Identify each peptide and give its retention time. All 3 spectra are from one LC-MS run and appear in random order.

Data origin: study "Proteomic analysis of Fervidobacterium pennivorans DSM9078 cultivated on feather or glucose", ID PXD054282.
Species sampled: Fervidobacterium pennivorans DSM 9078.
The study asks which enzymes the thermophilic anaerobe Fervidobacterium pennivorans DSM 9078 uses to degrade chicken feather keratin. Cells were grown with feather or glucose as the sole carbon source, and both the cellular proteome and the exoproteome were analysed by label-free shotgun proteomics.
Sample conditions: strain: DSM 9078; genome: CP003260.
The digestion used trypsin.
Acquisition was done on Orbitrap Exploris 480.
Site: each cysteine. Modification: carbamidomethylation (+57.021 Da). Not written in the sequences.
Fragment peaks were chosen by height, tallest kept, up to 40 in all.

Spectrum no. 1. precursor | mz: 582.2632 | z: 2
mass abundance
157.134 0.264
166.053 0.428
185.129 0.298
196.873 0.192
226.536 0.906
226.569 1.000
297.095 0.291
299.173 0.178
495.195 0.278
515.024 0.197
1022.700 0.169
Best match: AINAGQNPTMM[+15.9949] - 0.98
Peak labels: 166.053: y1, 297.095: y2, 495.195: y4, 185.129: b2, 299.173: b3, 157.134: a2
Retention time: 50.8 min

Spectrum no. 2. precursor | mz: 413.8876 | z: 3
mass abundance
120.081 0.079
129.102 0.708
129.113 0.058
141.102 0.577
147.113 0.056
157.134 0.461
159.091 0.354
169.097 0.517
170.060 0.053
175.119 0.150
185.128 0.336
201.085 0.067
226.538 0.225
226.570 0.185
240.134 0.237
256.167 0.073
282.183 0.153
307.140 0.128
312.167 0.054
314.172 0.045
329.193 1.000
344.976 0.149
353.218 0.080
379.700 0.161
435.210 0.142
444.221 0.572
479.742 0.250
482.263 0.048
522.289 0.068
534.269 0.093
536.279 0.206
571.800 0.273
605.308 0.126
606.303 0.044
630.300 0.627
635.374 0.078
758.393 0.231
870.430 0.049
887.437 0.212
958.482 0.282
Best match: PALAEKWDGPR - 0.99
Peak labels: 175.119: y1, 329.193: y3, 444.221: y4, 630.300: y5, 758.393: y6, 379.700: y6^2+, 887.437: y7, 958.482: y8, 479.742: y8^2+, 536.279: y9^2+, 571.800: y10^2+, 169.097: b2, 282.183: b3, 353.218: b4, 482.263: b5, 312.167: y3-NH3, 307.140: y5-NH3^2+, 141.102: a2, 157.134: int(AL-CO), 185.128: int(AL), 201.085: int(AE), 256.167: int(ALA), 314.172: int(LAE), 129.113: R immonium, 159.091: W immonium
Retention time: 60.5 min

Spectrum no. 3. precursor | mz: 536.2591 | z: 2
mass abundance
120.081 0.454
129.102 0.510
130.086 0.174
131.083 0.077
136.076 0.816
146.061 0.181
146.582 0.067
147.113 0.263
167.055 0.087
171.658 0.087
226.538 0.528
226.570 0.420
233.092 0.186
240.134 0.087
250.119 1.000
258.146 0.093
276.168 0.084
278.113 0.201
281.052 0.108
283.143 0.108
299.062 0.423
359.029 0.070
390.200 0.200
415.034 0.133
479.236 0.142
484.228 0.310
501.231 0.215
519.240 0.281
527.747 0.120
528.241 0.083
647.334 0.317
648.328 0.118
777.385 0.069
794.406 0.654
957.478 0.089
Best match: NYFKENEK - 0.99
Peak labels: 147.113: y1, 390.200: y3, 519.240: y4, 647.334: y5, 794.406: y6, 957.478: y7, 479.236: y7^2+, 278.113: b2, 129.102: y1-H2O, 130.086: y1-NH3, 258.146: y2-H2O, 501.231: y4-H2O, 777.385: y6-NH3, 250.119: a2, 527.747: precursor-NH3^2+, 276.168: int(FK), 120.081: F immonium, 136.076: Y immonium
Retention time: 38.8 min